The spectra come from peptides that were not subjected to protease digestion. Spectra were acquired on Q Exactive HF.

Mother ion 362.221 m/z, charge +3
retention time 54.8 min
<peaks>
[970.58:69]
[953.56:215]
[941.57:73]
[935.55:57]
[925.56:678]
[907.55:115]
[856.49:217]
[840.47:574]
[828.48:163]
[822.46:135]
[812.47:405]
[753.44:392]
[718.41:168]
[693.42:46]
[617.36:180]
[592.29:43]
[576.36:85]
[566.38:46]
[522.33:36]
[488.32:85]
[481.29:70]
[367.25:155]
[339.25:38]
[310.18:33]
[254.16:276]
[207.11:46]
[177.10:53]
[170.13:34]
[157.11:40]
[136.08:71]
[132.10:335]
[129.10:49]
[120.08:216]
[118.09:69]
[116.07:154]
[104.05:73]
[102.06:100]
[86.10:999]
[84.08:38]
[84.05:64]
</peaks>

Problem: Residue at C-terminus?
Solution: Leucine or isoleucine, written L/I.

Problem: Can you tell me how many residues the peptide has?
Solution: 9 residues in total.

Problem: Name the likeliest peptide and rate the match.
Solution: RPITERSLL
Chance of being right: 0.99
Could also be: n/a

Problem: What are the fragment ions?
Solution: Imm-E-H2O at 84.05; Imm-L/I at 86.10; Imm-E at 102.06; y1 at 132.10; b2 at 254.16; a3 at 339.25; b3 at 367.25; y4 at 488.32; y5 at 617.36; y6 at 718.41; b6 at 753.44; a7 at 812.47; b7-H2O at 822.46; b7 at 840.47; a8 at 925.56; b8-H2O at 935.55; b8 at 953.56